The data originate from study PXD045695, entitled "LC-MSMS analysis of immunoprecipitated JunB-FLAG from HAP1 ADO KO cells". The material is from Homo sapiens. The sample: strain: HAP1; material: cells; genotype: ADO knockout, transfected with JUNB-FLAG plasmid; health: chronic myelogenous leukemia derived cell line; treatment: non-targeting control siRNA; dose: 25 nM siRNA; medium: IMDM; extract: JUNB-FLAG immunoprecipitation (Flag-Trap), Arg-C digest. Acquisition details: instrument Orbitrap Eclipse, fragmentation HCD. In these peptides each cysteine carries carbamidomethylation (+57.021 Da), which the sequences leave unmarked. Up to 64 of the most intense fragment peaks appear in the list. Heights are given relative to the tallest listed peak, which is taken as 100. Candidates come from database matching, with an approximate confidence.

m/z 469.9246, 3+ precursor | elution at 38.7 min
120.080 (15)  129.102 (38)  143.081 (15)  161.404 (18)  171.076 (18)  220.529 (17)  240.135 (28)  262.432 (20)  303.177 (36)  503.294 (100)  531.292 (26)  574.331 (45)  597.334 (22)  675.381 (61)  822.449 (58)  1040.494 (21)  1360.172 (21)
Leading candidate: NTLEKFTASIQR (90%)
Chemical formula: C61H102N18O20
Calculated monoisotopic mass: 1406.7518 Da
Mass error: +0.1 ppm
Matched intensity: 61%
Backbone bonds with an ion: 5 of 11
Source protein: Structural maintenance of chromosomes protein 4 (SMC4, Q9NTJ3)
Residues: 816-827
Organism: Homo sapiens
Fragment annotation: imm F = 120.080, y2 = 303.177, y4 = 503.294, y9-H2O++ = 531.292, y5 = 574.331, y6 = 675.381, y7 = 822.449